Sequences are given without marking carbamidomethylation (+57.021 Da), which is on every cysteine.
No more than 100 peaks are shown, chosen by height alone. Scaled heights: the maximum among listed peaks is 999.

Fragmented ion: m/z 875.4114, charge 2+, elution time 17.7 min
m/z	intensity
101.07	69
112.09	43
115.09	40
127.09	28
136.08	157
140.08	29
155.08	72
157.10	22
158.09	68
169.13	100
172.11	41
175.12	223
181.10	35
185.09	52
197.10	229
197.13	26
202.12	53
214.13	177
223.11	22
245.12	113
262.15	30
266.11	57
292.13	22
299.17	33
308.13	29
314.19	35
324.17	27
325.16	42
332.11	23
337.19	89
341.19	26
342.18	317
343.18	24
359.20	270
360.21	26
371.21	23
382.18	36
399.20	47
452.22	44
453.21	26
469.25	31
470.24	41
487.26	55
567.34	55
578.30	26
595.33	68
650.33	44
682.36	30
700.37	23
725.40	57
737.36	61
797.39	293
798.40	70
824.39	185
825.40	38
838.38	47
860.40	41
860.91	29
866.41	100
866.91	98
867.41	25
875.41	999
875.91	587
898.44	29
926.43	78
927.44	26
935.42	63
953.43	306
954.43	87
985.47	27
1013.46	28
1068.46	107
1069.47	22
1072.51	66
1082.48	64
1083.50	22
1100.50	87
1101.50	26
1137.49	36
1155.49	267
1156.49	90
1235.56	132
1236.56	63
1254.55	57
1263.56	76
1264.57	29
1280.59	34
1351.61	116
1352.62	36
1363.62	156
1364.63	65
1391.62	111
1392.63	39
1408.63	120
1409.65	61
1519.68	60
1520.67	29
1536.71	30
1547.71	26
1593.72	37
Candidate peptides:
* GRQGPVSDESSYQPSR [high]
Elemental formula: C71H112N24O28
Monoisotopic mass: 1748.8078 Da
Error: +0.3 ppm
Backbone bonds with an ion: 14 of 15
Order not shown by the fragments: G1-R2
Marked peaks: imm. Q 101.07, imm. R-NH3 112.09, int GP-CO 127.09, imm. Y 136.08, int GP 155.08, int PS-CO 157.10, y1-NH3 158.09, int PV-CO 169.13, y1 175.12, int PS 185.09, b2-NH3 197.10, int PV 197.13, b2 214.13, y2-NH3 245.12, y2 262.15, int YQ 292.13, a3 314.19, b3-NH3 325.16, int SDE 332.11, y3-H2O 341.19, y3-NH3 342.18, y3 359.20, y3 isotope 360.21, b4-NH3 382.18, b8++ 399.20, y4-H2O 469.25, y4-NH3 470.24, y4 487.26, a6 567.34, b6-NH3 578.30, b6 595.33, y5 650.33, b7 682.36, y6 737.36, b8 797.39, b8 isotope 798.40, y7 824.39, y7 isotope 825.40, y15-NH3++ 838.38, parent-H2O++ 866.41, parent-H2O++ isotope 866.91, parent-H2O++ 2nd isotope 867.41, parent++ 875.41, parent++ isotope 875.91, a9 898.44, b9 926.43, b9 isotope 927.44, y8-H2O 935.42, y8 953.43, y8 isotope 954.43, a10 985.47, b10 1013.46, y9 1068.46, a11 1072.51, b11-H2O 1082.48, b11 1100.50, b11 isotope 1101.50, y10-H2O 1137.49, y10 1155.49, y10 isotope 1156.49, a12 1235.56, a12 isotope 1236.56, y11 1254.55, b12 1263.56, b12 isotope 1264.57, y12 1351.61, a13 1363.62, a13 isotope 1364.63, b13 1391.62, b13 isotope 1392.63, y13 1408.63, y14-NH3 1519.68, y14-NH3 isotope 1520.67, y14 1536.71

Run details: Conditions of this sample: run type: standard. Precursors were fragmented using HCD. These are synthetic peptides, not a digest.